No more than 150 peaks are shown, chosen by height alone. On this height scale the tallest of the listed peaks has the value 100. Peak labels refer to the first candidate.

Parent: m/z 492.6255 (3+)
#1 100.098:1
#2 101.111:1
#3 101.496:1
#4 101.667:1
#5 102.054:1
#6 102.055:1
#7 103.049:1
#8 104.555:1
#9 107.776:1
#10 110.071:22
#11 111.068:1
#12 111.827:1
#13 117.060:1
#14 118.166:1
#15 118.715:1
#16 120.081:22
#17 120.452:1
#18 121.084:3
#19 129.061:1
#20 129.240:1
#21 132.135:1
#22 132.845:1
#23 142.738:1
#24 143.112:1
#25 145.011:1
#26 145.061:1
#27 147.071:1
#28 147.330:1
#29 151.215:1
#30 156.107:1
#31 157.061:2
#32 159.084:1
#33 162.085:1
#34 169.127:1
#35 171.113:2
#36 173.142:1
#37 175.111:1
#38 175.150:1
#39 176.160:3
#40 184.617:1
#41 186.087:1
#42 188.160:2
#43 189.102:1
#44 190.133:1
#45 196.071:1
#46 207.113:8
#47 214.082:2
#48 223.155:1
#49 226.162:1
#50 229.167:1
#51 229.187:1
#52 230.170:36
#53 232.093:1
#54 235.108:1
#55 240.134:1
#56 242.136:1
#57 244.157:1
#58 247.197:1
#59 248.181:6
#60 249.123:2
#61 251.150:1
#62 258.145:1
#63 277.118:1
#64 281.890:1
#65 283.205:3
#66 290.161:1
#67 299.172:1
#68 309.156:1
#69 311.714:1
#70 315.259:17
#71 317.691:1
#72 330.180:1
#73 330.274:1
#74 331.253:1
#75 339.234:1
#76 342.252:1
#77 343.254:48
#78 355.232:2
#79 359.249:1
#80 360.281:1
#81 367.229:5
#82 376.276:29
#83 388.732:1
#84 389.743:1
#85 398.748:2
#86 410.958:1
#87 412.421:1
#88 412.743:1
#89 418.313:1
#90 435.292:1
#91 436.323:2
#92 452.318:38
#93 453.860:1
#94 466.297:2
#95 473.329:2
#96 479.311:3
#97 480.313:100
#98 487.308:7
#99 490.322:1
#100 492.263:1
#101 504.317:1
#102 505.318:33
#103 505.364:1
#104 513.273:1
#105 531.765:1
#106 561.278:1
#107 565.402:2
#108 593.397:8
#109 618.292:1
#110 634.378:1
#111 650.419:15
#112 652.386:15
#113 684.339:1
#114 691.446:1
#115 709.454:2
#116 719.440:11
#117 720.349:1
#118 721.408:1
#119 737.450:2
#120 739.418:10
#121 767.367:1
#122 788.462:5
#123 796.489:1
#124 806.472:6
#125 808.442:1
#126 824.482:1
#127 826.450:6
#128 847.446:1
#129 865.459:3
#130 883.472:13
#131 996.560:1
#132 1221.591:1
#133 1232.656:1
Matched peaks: E immonium 102.06, H immonium 110.07, F immonium 120.08, F immonium isotope 121.08, internal GS 145.06, internal IG 171.11, internal SF-CO 207.11, internal GSS-H2O 214.08, internal HI-CO 223.16, tag ion 230.17, internal GSS 232.09, internal SF 235.11, internal IGS-H2O 240.13, y2-H2O++ 244.16, internal FE-CO 249.12, internal HI 251.15, internal IGS 258.15, internal FE 277.12, a1 315.26, y3-H2O++ 317.69, b1 343.25, y1-NH3 359.25, y1 376.28, b6++ 412.74, a2 452.32, b2 480.31, y2-H2O 487.31, y2 505.32, a3 565.40, b3 593.40, y3-H2O 634.38, b4 650.42, y3 652.39, a5 709.45, b5-H2O 719.44, y4-H2O 721.41, b5 737.45, y4 739.42, a6 796.49, b6-H2O 806.47, y5-H2O 808.44, b6 824.48, y5 826.45, y6-H2O 865.46, y6 883.47, y7 996.56
Top candidate: (tmt)-IHIGSSFEK(tmt) [99%]
PTMs: a TMT 6/10/11-plex tag on the N-terminus and a TMT 6/10/11-plex tag on K9; Molecular formula: C62[13C]8H112N14[15N]2O18; Error: -0.2 ppm; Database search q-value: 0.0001; Protein: Carboxypeptidase B2 (CPB2, Q96IY4); Location: 147-155; Precursor neutral mass: 1474.855 Da

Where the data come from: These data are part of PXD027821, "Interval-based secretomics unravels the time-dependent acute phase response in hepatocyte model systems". The sample was sourced from Homo sapiens. Experimental condition: material: secretome (cell culture supernatant). Digestion of the proteins employed trypsin. Instrument used: Q Exactive.